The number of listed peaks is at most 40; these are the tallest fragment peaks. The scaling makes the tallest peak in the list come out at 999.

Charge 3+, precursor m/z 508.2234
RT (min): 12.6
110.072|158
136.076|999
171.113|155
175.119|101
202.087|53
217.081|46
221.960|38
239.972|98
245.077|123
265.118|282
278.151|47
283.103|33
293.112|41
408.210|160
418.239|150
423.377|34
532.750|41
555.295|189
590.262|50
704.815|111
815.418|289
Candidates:
* YEDEGNPYHATAR (prob. 90%)
PTMs: none
Calculated monoisotopic mass: 1521.6484 Da
Mass error: -0.0 ppm
Intensity explained: 81%
From protein: Methylcrotonyl-CoA carboxylase carboxyl transferase subunit (CCNA_02252, A0A0H3CBL1)
Location: 480-492
Taxon: Caulobacter vibrioides
Residues the ladder does not order: Y1-E2, D3-N6, P7-Y8, A10-A12
What each peak is: 110.072 H immonium, 136.076 Y immonium, 175.119 y1, 217.081 int. ED-CO, 245.077 int. ED, 265.118 a2, 278.151 y5++, 293.112 b2, 408.210 y7++, 418.239 y4, 555.295 y5, 815.418 y7

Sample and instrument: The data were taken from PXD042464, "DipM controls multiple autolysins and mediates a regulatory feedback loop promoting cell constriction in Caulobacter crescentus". The sample under study is from Caulobacter vibrioides. The sample: strain: NA1000 derivative; material: cells; extract: anti-FLAG co-immunoprecipitation after formaldehyde crosslinking. Protease for the digest: trypsin. Spectra were recorded on Q Exactive Plus using HCD fragmentation.